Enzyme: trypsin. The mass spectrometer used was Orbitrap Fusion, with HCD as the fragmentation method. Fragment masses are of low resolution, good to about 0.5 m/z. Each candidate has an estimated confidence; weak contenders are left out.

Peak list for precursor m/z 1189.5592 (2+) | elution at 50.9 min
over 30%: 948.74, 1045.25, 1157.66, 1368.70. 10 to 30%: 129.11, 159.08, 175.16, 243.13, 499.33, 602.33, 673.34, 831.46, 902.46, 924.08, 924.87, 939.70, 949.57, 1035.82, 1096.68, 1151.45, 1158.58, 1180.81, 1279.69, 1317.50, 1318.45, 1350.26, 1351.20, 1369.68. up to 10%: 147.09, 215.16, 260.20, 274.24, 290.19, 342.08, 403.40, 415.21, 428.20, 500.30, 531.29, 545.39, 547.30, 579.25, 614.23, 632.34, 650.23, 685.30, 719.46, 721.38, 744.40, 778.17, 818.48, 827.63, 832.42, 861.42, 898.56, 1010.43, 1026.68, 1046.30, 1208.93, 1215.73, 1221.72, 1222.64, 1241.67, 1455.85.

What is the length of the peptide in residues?
The peptide is 25 residues long.

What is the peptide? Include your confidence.
SVCPGTSGFSSPNPSAASAAAQEVR
Estimated probability: 99%
Alternative assignments: nothing close

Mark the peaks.
175.16 [y1], 274.24 [y2], 403.40 [y3], 531.29 [y4], 602.33 [y5], 673.34 [y6], 744.40 [y7], 831.46 [y8], 902.46 [y9], 1157.66 [y12], 579.25 [y12++], 1368.70 [y14], 1455.85 [y15], 1045.25 [y22++], 1096.68 [y23++], 290.19 [b3], 545.39 [b6], 632.34 [b7], 1010.43 [b11], 719.46 [y15-H2O++], 614.23 [b7-H2O], 818.48 [b9-H2O], 159.08 [a2], 1180.81 [prec-H2O++], 832.42 [y8 13C], 1158.58 [y12 13C], 1369.68 [y14 13C]

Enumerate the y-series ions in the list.
y1, y2, y3, y4, y5, y6, y7, y8, y9, y12, y14, y15, y22 and y23.